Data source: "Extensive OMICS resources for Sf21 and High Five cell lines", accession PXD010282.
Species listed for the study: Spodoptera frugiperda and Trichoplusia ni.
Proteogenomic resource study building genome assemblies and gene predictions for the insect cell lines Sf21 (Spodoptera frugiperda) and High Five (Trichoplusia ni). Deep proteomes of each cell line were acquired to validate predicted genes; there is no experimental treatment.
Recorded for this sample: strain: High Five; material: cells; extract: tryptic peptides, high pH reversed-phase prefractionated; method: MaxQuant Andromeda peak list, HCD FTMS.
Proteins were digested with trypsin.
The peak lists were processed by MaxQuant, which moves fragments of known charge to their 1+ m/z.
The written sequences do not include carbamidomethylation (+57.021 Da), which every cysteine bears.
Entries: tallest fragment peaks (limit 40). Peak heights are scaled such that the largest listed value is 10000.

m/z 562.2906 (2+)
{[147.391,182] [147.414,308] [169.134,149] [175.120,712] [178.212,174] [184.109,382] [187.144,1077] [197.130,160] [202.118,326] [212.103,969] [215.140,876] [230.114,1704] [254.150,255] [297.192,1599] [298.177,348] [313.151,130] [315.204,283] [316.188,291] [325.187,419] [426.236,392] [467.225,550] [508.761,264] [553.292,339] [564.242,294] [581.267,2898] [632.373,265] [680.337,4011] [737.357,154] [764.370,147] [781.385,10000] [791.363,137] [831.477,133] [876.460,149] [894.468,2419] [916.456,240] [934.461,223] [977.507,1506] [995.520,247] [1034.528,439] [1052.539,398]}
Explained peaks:
y1	175.120
y3	467.225
y4	581.267
y5	680.337
y6	781.385
y7	894.468
y8	995.520
y9	1052.539
b3	230.114
y4-NH3	564.242
y7-H2O	876.460
y8-H2O	977.507
y9-H2O	1034.528
b3-H2O	212.103
b4-H2O	325.187
b5-H2O	426.236
a3	202.118
int TL-CO	187.144
int TL-H2O	197.130
int TL	215.140
int TLT-H2O	298.177
int TLT	316.188
Candidates, best first:
1. AGTLTVNYER (0.99)
PTMs: none | Calculated mass: 1122.5669 Da | Error: -0.3 ppm | Explained intensity: 85% | Bond coverage: 8 of 9